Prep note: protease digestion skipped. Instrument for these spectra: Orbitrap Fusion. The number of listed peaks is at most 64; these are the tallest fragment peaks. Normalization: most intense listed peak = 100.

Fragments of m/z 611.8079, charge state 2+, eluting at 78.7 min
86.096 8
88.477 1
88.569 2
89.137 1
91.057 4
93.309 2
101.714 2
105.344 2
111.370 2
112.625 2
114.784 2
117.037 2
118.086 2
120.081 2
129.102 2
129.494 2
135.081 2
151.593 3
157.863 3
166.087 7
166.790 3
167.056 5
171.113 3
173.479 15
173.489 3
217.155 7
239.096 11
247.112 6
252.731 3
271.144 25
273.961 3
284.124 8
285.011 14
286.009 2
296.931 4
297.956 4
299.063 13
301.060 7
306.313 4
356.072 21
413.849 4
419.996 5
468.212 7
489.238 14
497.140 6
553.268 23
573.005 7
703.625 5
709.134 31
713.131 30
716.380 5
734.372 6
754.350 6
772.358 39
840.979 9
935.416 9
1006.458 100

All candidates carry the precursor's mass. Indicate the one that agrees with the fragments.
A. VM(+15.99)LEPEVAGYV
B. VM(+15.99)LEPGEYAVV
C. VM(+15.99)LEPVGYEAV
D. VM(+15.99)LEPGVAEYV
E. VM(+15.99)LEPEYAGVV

Choose B, VM(+15.99)LEPGEYAVV. How many b and y ions match? 4 for A, 8 for B, 4 for C, 4 for D and 6 for E.

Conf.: 99%
Fragment ions:
| m/z | ion |
|---|---|
| 86.096 | imm L/I |
| 118.086 | y1+ |
| 217.155 | y2+ |
| 247.112 | b2+ |
| 284.124 | EPG internal |
| 489.238 | b4+ |
| 734.372 | y7+ |
| 754.350 | b7-H2O+ |
| 772.358 | b7+ |
| 935.416 | b8+ |
| 1006.458 | b9+ |